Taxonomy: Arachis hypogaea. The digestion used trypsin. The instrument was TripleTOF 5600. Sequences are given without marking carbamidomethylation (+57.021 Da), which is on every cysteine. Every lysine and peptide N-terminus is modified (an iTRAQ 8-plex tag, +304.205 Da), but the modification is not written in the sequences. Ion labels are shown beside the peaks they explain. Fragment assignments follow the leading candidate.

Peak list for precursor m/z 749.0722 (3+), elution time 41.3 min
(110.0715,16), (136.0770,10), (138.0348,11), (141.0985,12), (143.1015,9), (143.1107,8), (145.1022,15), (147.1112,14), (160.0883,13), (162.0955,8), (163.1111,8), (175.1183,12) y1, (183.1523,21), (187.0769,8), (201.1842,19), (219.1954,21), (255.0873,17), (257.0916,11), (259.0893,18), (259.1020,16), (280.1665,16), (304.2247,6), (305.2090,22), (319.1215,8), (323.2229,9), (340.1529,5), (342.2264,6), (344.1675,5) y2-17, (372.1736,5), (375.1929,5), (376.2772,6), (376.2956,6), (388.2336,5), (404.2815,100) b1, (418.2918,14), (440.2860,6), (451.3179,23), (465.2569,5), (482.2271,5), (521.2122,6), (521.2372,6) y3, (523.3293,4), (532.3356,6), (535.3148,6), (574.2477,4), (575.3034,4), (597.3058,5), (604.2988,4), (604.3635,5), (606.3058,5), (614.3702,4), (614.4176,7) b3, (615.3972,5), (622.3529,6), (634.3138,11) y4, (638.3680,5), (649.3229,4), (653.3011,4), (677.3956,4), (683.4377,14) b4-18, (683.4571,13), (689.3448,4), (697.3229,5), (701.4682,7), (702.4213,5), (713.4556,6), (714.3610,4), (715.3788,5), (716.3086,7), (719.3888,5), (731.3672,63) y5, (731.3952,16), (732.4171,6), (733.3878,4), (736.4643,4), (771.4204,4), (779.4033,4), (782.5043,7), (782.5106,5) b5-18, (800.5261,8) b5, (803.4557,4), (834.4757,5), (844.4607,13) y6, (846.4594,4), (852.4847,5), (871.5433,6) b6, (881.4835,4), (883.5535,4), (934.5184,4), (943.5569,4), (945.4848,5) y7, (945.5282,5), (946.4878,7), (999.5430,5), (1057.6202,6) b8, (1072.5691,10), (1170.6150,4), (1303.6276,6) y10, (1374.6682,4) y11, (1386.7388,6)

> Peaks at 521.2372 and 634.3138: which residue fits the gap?
A residue mass of 113.0841, that of leucine or isoleucine (L/I), matches the observed gap of 113.0766.

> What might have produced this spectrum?
VPISVAADDQTLPICWR
Certainty: confident, 99%
Also possible: none found

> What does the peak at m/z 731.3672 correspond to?
m/z 731.3672 is assigned as y5, that is, the last 5 residues (PICWR), charge 1+.